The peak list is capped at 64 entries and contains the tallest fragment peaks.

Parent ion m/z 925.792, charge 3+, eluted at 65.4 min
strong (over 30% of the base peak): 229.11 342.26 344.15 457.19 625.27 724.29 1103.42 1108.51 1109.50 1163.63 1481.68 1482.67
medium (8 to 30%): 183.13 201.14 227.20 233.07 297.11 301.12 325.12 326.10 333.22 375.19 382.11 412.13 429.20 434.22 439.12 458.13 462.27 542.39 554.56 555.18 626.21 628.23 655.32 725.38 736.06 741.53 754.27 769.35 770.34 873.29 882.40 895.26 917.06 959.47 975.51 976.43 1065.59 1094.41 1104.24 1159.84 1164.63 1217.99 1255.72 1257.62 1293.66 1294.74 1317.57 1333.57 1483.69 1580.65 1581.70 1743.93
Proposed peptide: LDLDIPVQHYVPEFPEKEYEGEK isolated at M+1, probability 85%
Modified residues: none; Calculated monoisotopic mass: 2773.3487 Da; Bonds covered: 14 of 22; Organism: Homo sapiens; Neutral mass: 2774.354 Da (M+1 peak)
Marked peaks: 333.22 is y3 | 462.27 is y4 | 625.27 is y5 | 754.27 is y6 | 882.40 is y7 | 1108.51 is y9 | 1255.72 is y10 | 1481.68 is y12 | 741.53 is y12^2 | 1580.65 is y13 | 1743.93 is y14 | 1103.42 is y18^2 | 736.06 is y18^3 | 1159.84 is y19^2 | 229.11 is b2 | 342.26 is b3 | 457.19 is b4 | 1293.66 is b11 | 439.12 is b4-H2O | 201.14 is a2 | 429.20 is a4 | 458.13 is b4 iso1 | 626.21 is y5 iso1 | 1109.50 is y9 iso1 | 1294.74 is b11 iso1 | 1482.67 is y12 iso1 | 1581.70 is y13 iso1

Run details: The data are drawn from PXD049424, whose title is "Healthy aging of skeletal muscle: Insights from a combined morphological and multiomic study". The sample was prepared from Homo sapiens. Recorded for this sample: material: skeletal muscle biopsy; clinical group: healthy (no neuromuscular disorder); extract: whole tissue protein lysate, tryptic digest. Protein cleavage by trypsin. Acquisition details: instrument Orbitrap Fusion Lumos, fragmentation HCD. Fragments were measured at unit resolution, so match them within 0.5 m/z.